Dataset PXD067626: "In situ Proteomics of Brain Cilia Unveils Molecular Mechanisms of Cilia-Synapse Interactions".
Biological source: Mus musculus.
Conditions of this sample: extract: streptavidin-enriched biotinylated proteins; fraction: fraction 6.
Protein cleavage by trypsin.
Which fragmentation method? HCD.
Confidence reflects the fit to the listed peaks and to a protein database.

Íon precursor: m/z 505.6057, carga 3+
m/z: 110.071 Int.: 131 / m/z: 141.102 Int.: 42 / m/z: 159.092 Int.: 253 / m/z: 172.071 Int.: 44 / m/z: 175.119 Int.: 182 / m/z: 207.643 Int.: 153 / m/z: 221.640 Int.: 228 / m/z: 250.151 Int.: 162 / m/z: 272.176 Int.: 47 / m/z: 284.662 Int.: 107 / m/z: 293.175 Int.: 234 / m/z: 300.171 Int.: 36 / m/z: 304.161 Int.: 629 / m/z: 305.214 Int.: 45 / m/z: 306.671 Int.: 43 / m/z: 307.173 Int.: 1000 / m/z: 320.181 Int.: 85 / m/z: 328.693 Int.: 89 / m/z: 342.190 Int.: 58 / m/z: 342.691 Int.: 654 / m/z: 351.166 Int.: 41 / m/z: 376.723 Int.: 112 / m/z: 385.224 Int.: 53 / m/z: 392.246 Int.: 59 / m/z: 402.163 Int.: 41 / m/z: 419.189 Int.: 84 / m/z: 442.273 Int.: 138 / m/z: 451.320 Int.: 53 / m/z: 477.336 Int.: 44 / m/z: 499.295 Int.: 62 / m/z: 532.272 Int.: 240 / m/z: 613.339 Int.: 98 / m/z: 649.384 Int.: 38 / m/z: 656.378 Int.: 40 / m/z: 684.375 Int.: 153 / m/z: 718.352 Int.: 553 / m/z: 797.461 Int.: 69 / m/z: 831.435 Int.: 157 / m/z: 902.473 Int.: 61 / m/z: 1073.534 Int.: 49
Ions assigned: {"175.119": "y1", "304.161": "y2", "419.189": "y3", "532.272": "y4", "718.352": "y5", "831.435": "y6", "902.473": "y7", "1073.534": "y9", "442.273": "b1", "221.640": "b1²⁺", "499.295": "b2", "250.151": "b2²⁺", "613.339": "b3", "307.173": "b3²⁺", "684.375": "b4", "342.691": "b4²⁺", "797.461": "b5", "402.163": "y3-NH3", "351.166": "y5-NH3²⁺", "656.378": "a4", "172.071": "int. GN", "272.176": "int. LW-CO", "300.171": "int. LW", "110.071": "imm(H)", "159.092": "imm(W)", "305.214": "tag ion"}
Call: (tmtpro)-HGNALWLN(deam)ER (99%)
Formula: C61[13C]7H104N18[15N]2O19
Error: -0.6 ppm
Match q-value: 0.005
From protein: Propionyl-CoA carboxylase alpha chain, mitochondrial (Pcca, Q91ZA3)
Residues: 275-284
Precursor neutral mass: 1513.795 Da
Residues whose order the peaks leave open: none